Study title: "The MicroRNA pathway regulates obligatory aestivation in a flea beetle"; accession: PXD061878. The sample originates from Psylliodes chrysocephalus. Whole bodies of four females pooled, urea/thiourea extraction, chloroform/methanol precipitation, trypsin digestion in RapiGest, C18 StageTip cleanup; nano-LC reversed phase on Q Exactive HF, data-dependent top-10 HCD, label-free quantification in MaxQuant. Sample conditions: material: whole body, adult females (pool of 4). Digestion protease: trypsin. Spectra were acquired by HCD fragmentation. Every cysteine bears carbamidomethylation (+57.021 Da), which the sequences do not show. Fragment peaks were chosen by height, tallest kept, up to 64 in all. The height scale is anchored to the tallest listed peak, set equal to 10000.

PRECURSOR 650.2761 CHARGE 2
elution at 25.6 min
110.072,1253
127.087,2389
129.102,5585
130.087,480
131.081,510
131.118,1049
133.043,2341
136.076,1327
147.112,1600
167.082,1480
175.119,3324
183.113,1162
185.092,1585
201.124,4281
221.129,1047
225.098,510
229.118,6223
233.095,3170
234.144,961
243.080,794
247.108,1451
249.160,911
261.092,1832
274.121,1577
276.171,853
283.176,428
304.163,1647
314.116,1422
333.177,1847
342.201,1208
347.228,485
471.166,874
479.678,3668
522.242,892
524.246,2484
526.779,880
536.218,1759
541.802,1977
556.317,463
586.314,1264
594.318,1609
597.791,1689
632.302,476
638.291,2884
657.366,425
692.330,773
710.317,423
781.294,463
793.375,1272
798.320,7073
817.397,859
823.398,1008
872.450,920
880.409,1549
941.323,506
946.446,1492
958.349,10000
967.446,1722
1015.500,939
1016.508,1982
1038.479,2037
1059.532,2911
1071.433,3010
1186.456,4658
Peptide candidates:
1. IDICCNGYER 0.99
Modifications: only the fixed ones; Formula: C52H82N16O19S2; Theoretical neutral mass: 1298.5384 Da; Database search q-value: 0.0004; Source protein: EGF-like domain-containing protein (PSYICH_LOCUS12196, A0A9P0CZZ8); Protein positions: 73-82; Species: Psylliodes chrysocephalus; Order not shown by the fragments: G7-Y8
Fragment ions:
ion	m/z
imm C(cam)	133.043
imm Y	136.076
y1+	175.119
a2+	201.124
b2+	229.118
int(IC)	274.121
y2+	304.163
b3+	342.201
y7-NH3++	471.166
y7++	479.678
y4+	524.246
y8++	536.218
y5+	638.291
y6-NH3+	781.294
y6+	798.320
y7-NH3+	941.323
y7+	958.349
y8+	1071.433
y9+	1186.456